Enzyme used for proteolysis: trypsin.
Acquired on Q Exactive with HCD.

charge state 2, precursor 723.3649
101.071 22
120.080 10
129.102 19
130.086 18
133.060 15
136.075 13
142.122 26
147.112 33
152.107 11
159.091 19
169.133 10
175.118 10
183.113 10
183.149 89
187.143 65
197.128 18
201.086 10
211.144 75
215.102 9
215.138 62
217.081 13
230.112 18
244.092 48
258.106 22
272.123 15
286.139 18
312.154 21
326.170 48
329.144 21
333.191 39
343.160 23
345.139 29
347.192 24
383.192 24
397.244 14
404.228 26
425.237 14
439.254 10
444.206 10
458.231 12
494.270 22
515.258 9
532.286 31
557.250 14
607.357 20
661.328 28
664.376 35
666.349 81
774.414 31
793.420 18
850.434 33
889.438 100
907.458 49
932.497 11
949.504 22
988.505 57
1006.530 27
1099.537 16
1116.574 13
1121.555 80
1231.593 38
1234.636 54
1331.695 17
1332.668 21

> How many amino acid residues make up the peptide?
Residues: 12.

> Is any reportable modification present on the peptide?
No reportable modification.

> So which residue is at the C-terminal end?
Lysine, K.

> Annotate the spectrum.
101.071 imm Q; 129.102 y1-H2O; 130.086 y1-NH3; 147.112 y1; 159.091 imm W; 187.143 a2; 197.128 b2-H2O; 215.138 b2; 312.154 b3-H2O; 329.144 internal EQA; 333.191 y2; 343.160 internal DQV; 345.139 internal TDQ; 404.228 y3; 444.206 internal TDQV; 515.258 y4-NH3; 532.286 y4; 661.328 y5; 774.414 y6; 889.438 y7; 988.505 y8; 1099.537 y9-NH3; 1116.574 y9; 1231.593 y10

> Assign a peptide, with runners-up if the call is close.
1) LTDQVDLEQAWK (99%)

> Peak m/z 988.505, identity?
Assignment for m/z 988.505: y8, i.e. the last 8 residues (VDLEQAWK), charge 1+.

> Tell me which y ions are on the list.
y1, y2, y3, y4, y5, y6, y7, y8, y9 and y10.

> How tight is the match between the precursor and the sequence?
m/z calculated: 723.3672. Resulting error: -3.2 ppm.

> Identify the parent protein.
Bifunctional purine synthesis protein purC/E (purC/E, Q54QE4, Dictyostelium discoideum), residues 782 to 793.